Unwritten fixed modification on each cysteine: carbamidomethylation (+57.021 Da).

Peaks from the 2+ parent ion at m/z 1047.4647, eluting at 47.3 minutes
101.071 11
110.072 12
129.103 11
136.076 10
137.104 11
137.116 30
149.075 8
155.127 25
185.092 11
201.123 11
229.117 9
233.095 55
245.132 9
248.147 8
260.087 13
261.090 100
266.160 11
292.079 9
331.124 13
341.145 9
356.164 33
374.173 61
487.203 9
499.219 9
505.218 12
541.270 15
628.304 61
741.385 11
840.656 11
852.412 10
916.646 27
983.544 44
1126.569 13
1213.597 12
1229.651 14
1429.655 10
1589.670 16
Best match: EMLMCDTSGSIQLSEEQK[Label:13C(6)15N(2)]
Est. probability: 0.99
Theoretical neutral mass: 2092.9206 Da
Precursor error: -2.8 ppm
Share of listed intensity explained: 67%
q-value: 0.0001
Fragment ions:
101.071 11 immonium Q
110.072 12 n/a
129.103 11 n/a
136.076 10 n/a
137.104 11 n/a
137.116 30 y1-H2O+
149.075 8 n/a
155.127 25 y1+
185.092 11 n/a
201.123 11 int(SI)
229.117 9 n/a
233.095 55 a2+
245.132 9 int(ML)
248.147 8 n/a
260.087 13 n/a
261.090 100 b2+
266.160 11 y2-NH3+
292.079 9 int(MC)
331.124 13 n/a
341.145 9 n/a
356.164 33 b3-H2O+
374.173 61 b3+
487.203 9 b4-H2O+
499.219 9 n/a
505.218 12 b4+
541.270 15 y4+
628.304 61 y5+
741.385 11 y6+
840.656 11 n/a
852.412 10 y7-NH3+
916.646 27 n/a
983.544 44 n/a
1126.569 13 y10+
1213.597 12 y11+
1229.651 14 n/a
1429.655 10 n/a
1589.670 16 n/a

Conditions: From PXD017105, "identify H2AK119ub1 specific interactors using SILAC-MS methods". Species sampled: Homo sapiens. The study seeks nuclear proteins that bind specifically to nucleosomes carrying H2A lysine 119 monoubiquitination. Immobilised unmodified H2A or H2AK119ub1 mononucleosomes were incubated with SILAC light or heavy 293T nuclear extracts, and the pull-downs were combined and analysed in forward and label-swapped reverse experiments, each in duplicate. Conditions of this sample: strain: HEK293T; material: nuclear extract pull-down; extract: mononucleosome pull-down, in-gel digest; bait: H2AK119ub1 mononucleosome and unmodified H2A mononucleosome mixed. Digestion of the proteins employed trypsin. Which instrument and fragmentation? Q Exactive and HCD.